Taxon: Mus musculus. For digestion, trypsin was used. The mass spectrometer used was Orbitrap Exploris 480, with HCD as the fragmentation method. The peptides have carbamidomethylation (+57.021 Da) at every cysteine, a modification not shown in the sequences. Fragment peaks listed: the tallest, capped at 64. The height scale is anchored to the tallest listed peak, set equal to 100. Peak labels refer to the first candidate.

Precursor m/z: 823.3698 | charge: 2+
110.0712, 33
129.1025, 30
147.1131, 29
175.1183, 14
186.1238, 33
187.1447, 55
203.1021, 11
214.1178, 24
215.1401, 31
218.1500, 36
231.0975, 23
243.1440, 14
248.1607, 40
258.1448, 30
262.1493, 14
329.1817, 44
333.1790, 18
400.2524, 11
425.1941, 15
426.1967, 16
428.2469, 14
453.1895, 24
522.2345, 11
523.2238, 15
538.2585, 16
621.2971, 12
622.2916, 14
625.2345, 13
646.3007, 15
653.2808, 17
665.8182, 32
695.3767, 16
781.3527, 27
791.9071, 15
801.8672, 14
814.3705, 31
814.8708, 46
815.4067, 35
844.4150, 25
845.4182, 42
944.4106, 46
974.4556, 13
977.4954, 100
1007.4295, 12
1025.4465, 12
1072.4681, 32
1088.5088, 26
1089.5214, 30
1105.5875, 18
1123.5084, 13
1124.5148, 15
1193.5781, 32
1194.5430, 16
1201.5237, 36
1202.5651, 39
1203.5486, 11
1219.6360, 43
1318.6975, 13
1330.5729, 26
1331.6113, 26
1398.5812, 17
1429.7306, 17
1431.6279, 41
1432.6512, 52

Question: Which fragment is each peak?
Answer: 175.1183: y1, 262.1493: y2, 538.2585: y4, 653.2808: y5, 781.3527: y6, 944.4106: y7, 1072.4681: y8, 1201.5237: y9, 1330.5729: y10, 1431.6279: y11, 215.1401: b2, 187.1447: a2, 814.3705: prec-H2O^2+, 814.8708: prec-NH3^2+

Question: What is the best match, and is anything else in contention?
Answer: TLTEEQYQDFESR (prob. 99%)
Probable co-eluting peptide: TGVAVNKPAEFTVDAK/2 at m/z 823.94, with 147.1131: y1, 218.1500: y2, 258.1448: b3, 329.1817: b4, 333.1790: y3, 428.2469: b5, 977.4954: y9, 1105.5875: y10, 1219.6360: y11, 1318.6975: y12, 1429.7306: b14